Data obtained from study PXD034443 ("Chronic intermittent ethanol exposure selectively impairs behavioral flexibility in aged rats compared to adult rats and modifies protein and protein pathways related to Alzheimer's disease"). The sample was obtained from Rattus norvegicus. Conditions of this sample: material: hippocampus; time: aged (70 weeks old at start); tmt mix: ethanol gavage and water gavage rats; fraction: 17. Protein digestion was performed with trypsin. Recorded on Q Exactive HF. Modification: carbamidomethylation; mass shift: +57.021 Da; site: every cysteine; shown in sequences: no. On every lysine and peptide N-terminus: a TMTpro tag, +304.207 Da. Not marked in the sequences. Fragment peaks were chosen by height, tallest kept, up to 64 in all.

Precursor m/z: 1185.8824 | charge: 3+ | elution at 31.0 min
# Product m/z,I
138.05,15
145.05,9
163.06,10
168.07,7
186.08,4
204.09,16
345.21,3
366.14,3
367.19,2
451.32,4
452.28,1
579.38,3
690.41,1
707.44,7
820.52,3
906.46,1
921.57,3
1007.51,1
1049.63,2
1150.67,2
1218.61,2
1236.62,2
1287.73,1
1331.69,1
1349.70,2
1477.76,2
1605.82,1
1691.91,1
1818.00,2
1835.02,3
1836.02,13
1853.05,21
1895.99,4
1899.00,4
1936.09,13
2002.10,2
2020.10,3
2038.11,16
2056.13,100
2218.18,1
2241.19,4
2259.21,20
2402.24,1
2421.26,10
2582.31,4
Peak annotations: 451.32 [y1], 579.38 [y2], 707.44 [y3], 820.52 [y4], 921.57 [y5], 1049.63 [y6], 1150.67 [y7], 1287.73 [y8], 452.28 [b1], 690.41 [y3-NH3], 138.05 [HexNAc fragment], 168.07 [HexNAc-2H2O], 186.08 [HexNAc-H2O], 204.09 [HexNAc], 366.14 [HexHexNAc], 1853.05 [Y0], 2056.13 [Y1], 2259.21 [Y2], 2421.26 [Y3]
ID: FN(HexNAc2Hex8)HTQTIQQK
Confidence: highly likely, 90%
PTMs: an N-glycan of composition HexNAc2Hex8 on N2
Calculated mass: 3554.6266 Da
Mass error: -0.3 ppm
Share of listed intensity explained: 67%
Cleavages seen: 9 of 9
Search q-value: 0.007